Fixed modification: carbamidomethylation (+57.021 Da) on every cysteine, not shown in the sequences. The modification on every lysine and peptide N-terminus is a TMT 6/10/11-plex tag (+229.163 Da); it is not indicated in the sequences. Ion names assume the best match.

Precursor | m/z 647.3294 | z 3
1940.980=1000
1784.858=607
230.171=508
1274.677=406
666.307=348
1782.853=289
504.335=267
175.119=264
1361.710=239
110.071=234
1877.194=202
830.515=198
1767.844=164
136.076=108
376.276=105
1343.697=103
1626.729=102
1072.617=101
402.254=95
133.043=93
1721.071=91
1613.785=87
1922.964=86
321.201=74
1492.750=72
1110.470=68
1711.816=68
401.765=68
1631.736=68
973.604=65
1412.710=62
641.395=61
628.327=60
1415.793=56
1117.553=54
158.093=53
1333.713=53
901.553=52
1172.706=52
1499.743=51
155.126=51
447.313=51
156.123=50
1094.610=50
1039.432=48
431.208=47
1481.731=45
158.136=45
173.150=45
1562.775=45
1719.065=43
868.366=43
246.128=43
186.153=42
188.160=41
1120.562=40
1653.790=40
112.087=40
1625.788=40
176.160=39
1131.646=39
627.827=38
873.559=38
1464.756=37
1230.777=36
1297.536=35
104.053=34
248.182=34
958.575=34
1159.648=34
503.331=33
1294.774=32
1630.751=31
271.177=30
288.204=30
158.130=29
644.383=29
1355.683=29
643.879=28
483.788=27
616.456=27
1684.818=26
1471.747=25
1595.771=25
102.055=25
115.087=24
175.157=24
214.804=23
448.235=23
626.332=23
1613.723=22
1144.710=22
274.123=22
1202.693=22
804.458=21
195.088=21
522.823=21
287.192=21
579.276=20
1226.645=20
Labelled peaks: 175.119 (y1), 288.204 (y2), 448.235 (y3), 579.276 (y4), 666.307 (y5), 868.366 (y7), 1039.432 (y9), 1110.470 (y10), 1653.790 (y13), 287.192 (b1), 830.515 (b4), 901.553 (b5), 958.575 (b6), 1072.617 (b7), 1159.648 (b8), 1274.677 (b9), 1361.710 (b10), 1492.750 (b11), 158.093 (y1-NH3), 271.177 (y2-NH3), 431.208 (y3-NH3), 1343.697 (b10-H2O), 616.456 (a2), 873.559 (a5), 1333.713 (a10), 1464.756 (a11), 102.055 (E immonium), 104.053 (M immonium), 112.087 (R-NH3 immonium), 133.043 (C(cam) immonium), 230.171 (tag ion)
Proposed peptide: GKGEAGNSDSMCLR [confident, 99%]
Mods: only the fixed ones | Formula: C72[13C]8H136N22[15N]2O27S2 | Theoretical neutral mass: 1938.9657 Da | Mass error: +0.3 ppm | Matched intensity: 36% | Backbone bonds with an ion: 11 of 13 | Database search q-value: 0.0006 | Neutral mass: 1938.966 Da | Order taken from the database: K2-E4

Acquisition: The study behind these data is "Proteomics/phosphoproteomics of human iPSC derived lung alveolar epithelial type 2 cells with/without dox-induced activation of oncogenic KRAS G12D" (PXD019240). Sample origin: Homo sapiens. Sample details: strain: iPSC line with NKX2-1 GFP and SFTPC tdTomato reporters; material: iPSC-derived alveolar epithelial type 2 cells; genotype: doxycycline-inducible KRAS G12D in AAVS1; extract: whole proteome; tmt mix: doxycycline vs vehicle. Peptides were produced with trypsin as the protease. Acquisition was done on Q Exactive HF-X. Where isotope peaks gave a fragment's charge, it was converted to its singly charged m/z.